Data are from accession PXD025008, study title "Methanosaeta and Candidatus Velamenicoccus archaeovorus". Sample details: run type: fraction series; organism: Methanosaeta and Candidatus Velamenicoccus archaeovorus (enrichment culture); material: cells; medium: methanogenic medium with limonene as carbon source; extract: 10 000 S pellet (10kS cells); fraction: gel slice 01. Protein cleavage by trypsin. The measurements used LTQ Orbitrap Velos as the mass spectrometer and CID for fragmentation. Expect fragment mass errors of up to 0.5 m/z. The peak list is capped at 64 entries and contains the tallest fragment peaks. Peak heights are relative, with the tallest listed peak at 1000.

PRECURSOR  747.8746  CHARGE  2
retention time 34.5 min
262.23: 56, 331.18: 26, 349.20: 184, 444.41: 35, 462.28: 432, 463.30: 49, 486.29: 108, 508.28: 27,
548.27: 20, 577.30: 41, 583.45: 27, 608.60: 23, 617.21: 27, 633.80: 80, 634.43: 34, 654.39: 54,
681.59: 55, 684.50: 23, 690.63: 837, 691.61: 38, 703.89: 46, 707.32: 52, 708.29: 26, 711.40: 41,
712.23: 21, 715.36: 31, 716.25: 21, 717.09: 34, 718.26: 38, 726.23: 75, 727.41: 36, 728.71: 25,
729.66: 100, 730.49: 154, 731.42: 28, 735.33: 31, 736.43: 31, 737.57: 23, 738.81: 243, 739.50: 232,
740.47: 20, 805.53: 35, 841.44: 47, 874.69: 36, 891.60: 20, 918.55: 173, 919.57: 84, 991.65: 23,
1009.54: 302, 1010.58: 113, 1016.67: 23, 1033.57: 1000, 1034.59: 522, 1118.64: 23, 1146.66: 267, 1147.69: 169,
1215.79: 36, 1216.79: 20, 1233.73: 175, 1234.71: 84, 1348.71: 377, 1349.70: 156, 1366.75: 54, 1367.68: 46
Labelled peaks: 262.23 y2 | 349.20 y3 | 462.28 y4 | 577.30 y5 | 841.44 y7 | 1009.54 y9 | 633.80 y11(2+) | 690.63 y12(2+) | 486.29 b4 | 654.39 b6 | 918.55 b8 | 1033.57 b9 | 1146.66 b10 | 1233.73 b11 | 1348.71 b12 | 331.18 y3-H2O | 444.41 y4-H2O | 1016.67 b9-NH3 | 1215.79 b11-H2O | 1118.64 a10 | 738.81 precursor-H2O(2+) | 463.30 y4 13C | 919.57 b8 13C | 1010.58 y9 13C | 1034.59 b9 13C | 1147.69 b10 13C | 1234.71 b11 13C | 1349.70 b12 13C
Putative peptide: DITRPATYDISDK
How sure: almost certain, 99%
Modified residues: none; Molecular formula: C64H103N17O24; Theoretical neutral mass: 1493.7362 Da; Mass error: -1.0 ppm; Cleavages seen: 9 of 12; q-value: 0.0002; Precursor neutral mass: 1493.735 Da